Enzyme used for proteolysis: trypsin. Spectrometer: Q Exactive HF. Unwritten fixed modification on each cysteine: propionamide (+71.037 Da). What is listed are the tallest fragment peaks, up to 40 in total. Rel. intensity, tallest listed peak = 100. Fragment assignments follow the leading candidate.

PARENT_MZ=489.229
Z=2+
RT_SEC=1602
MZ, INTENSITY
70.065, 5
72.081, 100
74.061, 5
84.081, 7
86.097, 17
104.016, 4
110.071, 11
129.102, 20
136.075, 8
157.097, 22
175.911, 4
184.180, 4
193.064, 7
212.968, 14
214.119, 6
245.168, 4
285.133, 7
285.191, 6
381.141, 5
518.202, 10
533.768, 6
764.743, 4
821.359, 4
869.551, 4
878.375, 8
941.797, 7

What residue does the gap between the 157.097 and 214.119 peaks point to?
The difference is 57.022, which corresponds to glycine (G), residue mass 57.021.

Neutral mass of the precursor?
976.443 Da; that is (m/z − 1.00728) times 2.

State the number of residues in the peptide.
9 amino acid residues.

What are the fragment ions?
{"193.064": "y1", "381.141": "y3", "518.202": "y4", "821.359": "y7", "878.375": "y8", "157.097": "b2", "214.119": "b3", "129.102": "a2", "285.133": "internal-FH", "72.081": "immonium V", "74.061": "immonium T", "110.071": "immonium H"}

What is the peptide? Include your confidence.
VGGVFHSTC
ID confidence: confident
Also possible: none in contention

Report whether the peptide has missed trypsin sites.
None present.

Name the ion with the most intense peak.
The peak at m/z 72.081 belongs to immonium V, i.e. the immonium ion of valine.